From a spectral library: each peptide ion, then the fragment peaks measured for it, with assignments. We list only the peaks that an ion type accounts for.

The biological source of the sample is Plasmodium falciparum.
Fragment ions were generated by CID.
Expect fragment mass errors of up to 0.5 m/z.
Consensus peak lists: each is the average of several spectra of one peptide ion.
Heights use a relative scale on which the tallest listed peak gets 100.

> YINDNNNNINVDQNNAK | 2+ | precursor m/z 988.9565
(446.21; 8) y4
(506.21; 4) b4
(557.38; 12) y5-NH3
(574.38; 10) y5
(620.31; 4) b5
(672.41; 11) y6-NH3
(673.41; 4) y6-NH3 isotope
(689.33; 100) y6
(690.30; 16) y6 isotope
(788.51; 15) y7
(789.46; 4) y7 isotope
(831.35; 5) b7-NH3
(851.06; 24) y15++
(902.44; 93) y8
(903.38; 32) y8 isotope
(945.34; 5) b8-NH3
(1015.41; 16) y9
(1058.33; 38) b9-NH3
(1059.45; 12) b9-NH3 isotope
(1075.38; 15) b9
(1076.47; 6) b9 isotope
(1129.48; 14) y10
(1130.51; 5) y10 isotope
(1189.36; 4) b10
(1243.74; 12) y11
(1271.47; 36) b11-NH3
(1272.53; 21) b11-NH3 isotope
(1288.51; 26) b11
(1289.49; 14) b11 isotope
(1357.60; 6) y12
(1403.55; 6) b12
(1404.54; 7) b12 isotope
(1454.72; 4) y13-NH3
(1471.62; 8) y13
(1472.71; 4) y13 isotope
(1513.59; 5) b13-H2O
ID confidence: firm